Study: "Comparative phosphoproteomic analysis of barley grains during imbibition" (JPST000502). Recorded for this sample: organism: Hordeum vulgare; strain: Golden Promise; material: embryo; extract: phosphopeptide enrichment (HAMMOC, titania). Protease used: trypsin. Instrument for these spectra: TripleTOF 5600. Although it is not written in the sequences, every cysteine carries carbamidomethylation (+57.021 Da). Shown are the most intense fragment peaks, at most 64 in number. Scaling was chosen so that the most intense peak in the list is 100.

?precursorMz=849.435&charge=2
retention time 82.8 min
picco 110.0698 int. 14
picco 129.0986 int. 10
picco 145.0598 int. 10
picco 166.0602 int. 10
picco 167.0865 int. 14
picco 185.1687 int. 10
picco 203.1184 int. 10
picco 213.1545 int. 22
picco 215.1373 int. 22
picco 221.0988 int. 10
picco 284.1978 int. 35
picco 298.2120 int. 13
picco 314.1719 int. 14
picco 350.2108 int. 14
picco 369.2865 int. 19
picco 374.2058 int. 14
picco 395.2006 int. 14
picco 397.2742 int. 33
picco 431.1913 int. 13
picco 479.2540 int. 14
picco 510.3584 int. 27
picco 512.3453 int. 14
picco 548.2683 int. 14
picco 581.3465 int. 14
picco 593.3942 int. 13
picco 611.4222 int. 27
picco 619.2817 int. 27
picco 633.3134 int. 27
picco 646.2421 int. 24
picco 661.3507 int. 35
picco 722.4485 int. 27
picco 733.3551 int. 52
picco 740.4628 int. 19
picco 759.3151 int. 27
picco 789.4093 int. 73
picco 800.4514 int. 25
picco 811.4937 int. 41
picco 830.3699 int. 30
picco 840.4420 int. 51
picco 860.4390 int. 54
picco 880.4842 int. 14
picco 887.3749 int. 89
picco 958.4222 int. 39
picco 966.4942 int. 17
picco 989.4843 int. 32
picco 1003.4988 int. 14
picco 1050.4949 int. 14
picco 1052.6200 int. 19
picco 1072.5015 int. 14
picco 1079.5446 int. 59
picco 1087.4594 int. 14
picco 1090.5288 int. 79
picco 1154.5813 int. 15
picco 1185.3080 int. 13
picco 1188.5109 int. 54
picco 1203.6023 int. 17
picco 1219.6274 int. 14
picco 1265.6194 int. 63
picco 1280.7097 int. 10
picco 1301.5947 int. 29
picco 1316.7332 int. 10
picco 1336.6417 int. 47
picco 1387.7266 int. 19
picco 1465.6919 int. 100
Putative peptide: LVALLTEAGAISGSTS[Phospho]K
How sure: weak, 40%
Competing matches: LVALLTEAGAIS[Phospho]GSTSK - very weak, 20%; LVALLTEAGAISGS[Phospho]TSK - very weak, 15%; LVALLTEAGAISGST[Phospho]SK - very weak, 10%
The doubt is over which residue is modified.
Measured neutral mass: 1696.855 Da
Annotation for the first candidate: internal SG (145.06), internal LT (215.14), b3 (284.20), internal ALL (298.21), a4 (369.29), b4 (397.27), b5 (510.36), y6-H3PO4 (548.27), b6-H2O (593.39), b6 (611.42), y6 (646.24), y7-H3PO4 (661.35), b7-H2O (722.45), b7 (740.46), y7 (759.32), y9-H3PO4 (789.41), precursor-H3PO4(2+) (800.45), b8 (811.49), y8 (830.37), precursor-H2O(2+) (840.44), y10-H3PO4 (860.44), y9 (887.37), y10 (958.42), y11-H3PO4 (989.48), b11 (1052.62), y11 (1087.46), y12-H3PO4 (1090.53), y12 (1188.51), y13-H3PO4 (1203.60), y13 (1301.59), y15-H3PO4 (1387.73)